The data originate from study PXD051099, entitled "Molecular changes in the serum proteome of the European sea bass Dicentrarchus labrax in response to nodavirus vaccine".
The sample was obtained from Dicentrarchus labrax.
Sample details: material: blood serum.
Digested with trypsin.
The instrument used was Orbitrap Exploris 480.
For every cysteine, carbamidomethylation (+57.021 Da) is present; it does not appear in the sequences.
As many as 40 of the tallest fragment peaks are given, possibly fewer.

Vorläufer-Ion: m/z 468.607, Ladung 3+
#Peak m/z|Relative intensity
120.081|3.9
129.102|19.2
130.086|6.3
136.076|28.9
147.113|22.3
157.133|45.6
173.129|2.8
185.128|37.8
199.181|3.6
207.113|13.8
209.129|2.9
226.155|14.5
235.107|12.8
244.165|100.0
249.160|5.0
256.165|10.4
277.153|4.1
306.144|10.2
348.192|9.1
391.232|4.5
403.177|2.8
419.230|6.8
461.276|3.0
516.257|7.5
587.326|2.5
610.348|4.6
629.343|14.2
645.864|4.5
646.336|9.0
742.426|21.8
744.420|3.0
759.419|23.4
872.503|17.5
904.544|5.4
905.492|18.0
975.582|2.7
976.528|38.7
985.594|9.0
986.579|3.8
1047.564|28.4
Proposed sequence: LAAYLILMRDPK
Confidence in the match: firm, 99%
PTMs: none | Molecular formula: C65H110N16O16S | Explained intensity: 74% | Cleavages seen: 9 of 11 | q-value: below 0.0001 | Protein match: Vitellogenin domain-containing protein (pum2, A0A8C4GTF6) | Position in protein: 526-537 | Protein's organism: Dicentrarchus labrax | Measured neutral mass: 1402.799 Da
Assignments: [(129.10, "y1-H2O+"), (130.09, "y1-NH3+"), (136.08, "immonium Y"), (147.11, "y1+"), (157.13, "a2+"), (185.13, "b2+"), (207.11, "AY-CO internal"), (226.16, "y2-H2O+"), (235.11, "AY internal"), (244.17, "y2+"), (249.16, "YL-CO internal"), (256.17, "b3+"), (277.15, "YL internal"), (306.14, "AAY internal"), (348.19, "AYL internal"), (391.23, "a4+"), (403.18, "MRD internal"), (419.23, "b4+"), (461.28, "AYLI internal"), (516.26, "LMRD internal"), (610.35, "y10++"), (645.86, "y11++"), (646.34, "y5+"), (759.42, "y6+"), (872.50, "y7+"), (985.59, "y8+")]